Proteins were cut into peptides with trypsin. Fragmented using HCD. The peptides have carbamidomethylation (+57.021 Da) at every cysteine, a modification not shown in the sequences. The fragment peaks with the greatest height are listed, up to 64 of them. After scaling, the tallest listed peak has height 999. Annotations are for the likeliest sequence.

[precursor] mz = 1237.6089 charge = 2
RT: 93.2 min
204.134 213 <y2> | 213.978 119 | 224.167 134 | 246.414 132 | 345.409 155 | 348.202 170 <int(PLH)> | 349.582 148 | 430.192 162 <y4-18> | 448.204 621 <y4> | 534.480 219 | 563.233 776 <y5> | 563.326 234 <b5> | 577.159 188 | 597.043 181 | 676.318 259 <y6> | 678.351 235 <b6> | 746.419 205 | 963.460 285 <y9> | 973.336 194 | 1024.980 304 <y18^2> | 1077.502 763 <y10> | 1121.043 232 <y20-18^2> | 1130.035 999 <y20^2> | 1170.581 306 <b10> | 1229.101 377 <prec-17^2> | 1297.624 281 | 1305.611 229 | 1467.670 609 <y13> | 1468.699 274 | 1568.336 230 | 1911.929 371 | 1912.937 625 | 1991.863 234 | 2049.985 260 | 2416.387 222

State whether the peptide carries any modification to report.
Nope.

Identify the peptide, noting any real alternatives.
SKPLHDESIYNLNSSLLDEDGK
Confidence in the match: confident, 99%
Could also be: nothing close

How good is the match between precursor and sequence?
The m/z calculates to 1237.6059, so the error is +2.4 ppm.

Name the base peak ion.
The annotation at m/z 1130.035 is y20^2, which stands for the last 20 residues (PLHDESIYNLNSSLLDEDGK), charge 2+.

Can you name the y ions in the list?
y2, y4, y5, y6, y9, y10, y13, y18 and y20.